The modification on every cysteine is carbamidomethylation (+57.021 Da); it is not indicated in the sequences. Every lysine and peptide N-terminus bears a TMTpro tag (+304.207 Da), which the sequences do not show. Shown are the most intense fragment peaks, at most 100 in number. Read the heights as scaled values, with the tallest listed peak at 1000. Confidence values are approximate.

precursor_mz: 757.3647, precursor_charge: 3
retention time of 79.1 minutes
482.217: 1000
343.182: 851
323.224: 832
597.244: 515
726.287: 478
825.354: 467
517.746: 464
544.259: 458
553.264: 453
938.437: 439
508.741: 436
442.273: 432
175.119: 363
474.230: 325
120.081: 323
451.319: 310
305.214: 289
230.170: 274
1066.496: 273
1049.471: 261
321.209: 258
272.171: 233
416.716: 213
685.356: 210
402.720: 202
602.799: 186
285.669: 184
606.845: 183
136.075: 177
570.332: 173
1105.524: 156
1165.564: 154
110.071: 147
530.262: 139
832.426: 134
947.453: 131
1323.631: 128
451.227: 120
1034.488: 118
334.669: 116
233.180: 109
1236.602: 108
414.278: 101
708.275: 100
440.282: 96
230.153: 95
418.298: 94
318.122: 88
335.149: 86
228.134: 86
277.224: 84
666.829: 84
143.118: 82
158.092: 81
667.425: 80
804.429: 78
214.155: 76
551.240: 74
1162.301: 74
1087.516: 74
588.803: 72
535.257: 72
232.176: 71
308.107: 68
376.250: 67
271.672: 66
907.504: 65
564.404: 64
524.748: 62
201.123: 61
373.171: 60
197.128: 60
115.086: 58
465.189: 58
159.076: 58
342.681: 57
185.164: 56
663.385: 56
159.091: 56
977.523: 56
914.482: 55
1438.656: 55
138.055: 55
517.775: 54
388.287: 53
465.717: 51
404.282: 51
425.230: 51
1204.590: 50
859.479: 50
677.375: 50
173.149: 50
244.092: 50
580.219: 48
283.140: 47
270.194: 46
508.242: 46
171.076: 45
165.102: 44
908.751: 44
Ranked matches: {"HQDFN[Deamidated]SAVQLVEN[Deamidated]FCR": "99%"}
Modifications: deamidation on N5 and deamidation on N13; Mass error: -1.6 ppm; Share of listed intensity explained: 68%; Backbone bonds with an ion: 15 of 15
Identified fragments: 110.071 is imm H; 120.081 is imm F; 158.092 is y1-NH3; 159.076 is int SA; 175.119 is y1; 228.134 is int VQ; 244.092 is int QD; 285.669 is b2^2; 305.214 is whole tag; 308.107 is int FC; 318.122 is y2-NH3; 334.669 is b3-NH3^2; 335.149 is y2; 343.182 is b3^2; 373.171 is int N[Deamidated]SAV; 414.278 is a1; 416.716 is b4^2; 442.273 is b1; 465.189 is y3-NH3; 465.717 is b5-NH3^2; 474.230 is b5^2; 482.217 is y3; 508.741 is b6-H2O^2; 517.746 is b6^2; 524.748 is y8-H2O^2; 544.259 is b7-H2O^2; 553.264 is b7^2; 570.332 is b2; 580.219 is y4-NH3; 597.244 is y4; 602.799 is b8^2; 666.829 is b9^2; 685.356 is b3; 708.275 is y5-H2O; 726.287 is y5; 804.429 is a4; 825.354 is y6; 832.426 is b4; 938.437 is y7; 947.453 is b5; 1034.488 is b6; 1049.471 is y8-NH3; 1066.496 is y8; 1087.516 is b7-H2O; 1105.524 is b7; 1165.564 is y9; 1204.590 is b8; 1236.602 is y10; 1323.631 is y11; 1438.656 is y12

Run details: Biological source: Homo sapiens. Cleaved with trypsin. Mass spectrometer Orbitrap Exploris 480, fragmentation HCD.